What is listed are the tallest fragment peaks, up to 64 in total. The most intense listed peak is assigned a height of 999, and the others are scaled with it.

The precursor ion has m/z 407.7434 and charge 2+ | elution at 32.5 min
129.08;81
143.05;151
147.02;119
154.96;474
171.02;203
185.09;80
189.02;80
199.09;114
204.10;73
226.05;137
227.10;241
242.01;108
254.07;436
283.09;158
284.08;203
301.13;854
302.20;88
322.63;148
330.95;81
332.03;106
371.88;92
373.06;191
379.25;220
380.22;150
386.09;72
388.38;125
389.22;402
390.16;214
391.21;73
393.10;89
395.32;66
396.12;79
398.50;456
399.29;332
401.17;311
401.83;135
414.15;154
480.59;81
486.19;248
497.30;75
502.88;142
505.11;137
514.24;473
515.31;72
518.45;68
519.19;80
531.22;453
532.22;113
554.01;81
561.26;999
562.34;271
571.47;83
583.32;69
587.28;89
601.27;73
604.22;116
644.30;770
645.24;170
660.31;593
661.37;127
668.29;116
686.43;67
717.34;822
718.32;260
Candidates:
1. PGVFLPGK	0.99
Theoretical neutral mass: 813.4749 Da
Bond coverage: 7 of 7
Precursor neutral mass: 813.472 Da
Order not fixed by the main ion series: none
Fragment annotation:
147.02 → y1
154.96 → b2
204.10 → y2
226.05 → a3
254.07 → b3
283.09 → y3-H2O
284.08 → y3-NH3
301.13 → y3
396.12 → y4-H2O
398.50 → prec-H2O²⁺
401.17 → b4
414.15 → y4
514.24 → b5
515.31 → b5 iso1
561.26 → y5
562.34 → y5 iso1
583.32 → a6
660.31 → y6
661.37 → y6 iso1
668.29 → b7
717.34 → y7
718.32 → y7 iso1

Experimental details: Conditions of this sample: run type: standard; material: synthetic tryptic peptide pool. Instrument: Orbitrap Fusion ETD, CID. Fragment tolerance: 0.5 m/z. Sample: chemically synthesised peptides.